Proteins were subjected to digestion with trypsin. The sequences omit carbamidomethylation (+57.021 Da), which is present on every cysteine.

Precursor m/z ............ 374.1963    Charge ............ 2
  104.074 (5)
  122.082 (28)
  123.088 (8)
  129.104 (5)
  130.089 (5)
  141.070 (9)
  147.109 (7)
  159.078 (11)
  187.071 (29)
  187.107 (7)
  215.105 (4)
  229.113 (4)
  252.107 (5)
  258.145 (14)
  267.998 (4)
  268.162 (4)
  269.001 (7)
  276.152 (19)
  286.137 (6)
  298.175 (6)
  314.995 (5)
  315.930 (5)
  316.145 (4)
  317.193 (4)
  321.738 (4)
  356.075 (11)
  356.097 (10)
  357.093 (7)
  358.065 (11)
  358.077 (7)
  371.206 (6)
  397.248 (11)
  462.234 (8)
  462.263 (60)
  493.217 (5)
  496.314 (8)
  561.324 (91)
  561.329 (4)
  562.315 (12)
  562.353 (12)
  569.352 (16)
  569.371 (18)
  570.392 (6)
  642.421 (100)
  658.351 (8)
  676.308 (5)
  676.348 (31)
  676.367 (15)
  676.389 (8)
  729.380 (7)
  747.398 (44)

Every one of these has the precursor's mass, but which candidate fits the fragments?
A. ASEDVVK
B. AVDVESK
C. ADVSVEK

Selected: C, ADVSVEK.

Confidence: 0.95
Assigned peaks: 129.104 (y1-H2O); 159.078 (a2); 187.071 (b2); 258.145 (a3); 276.152 (y2); 286.137 (b3); 462.263 (y4); 561.324 (y5); 658.351 (y6-H2O); 676.348 (y6)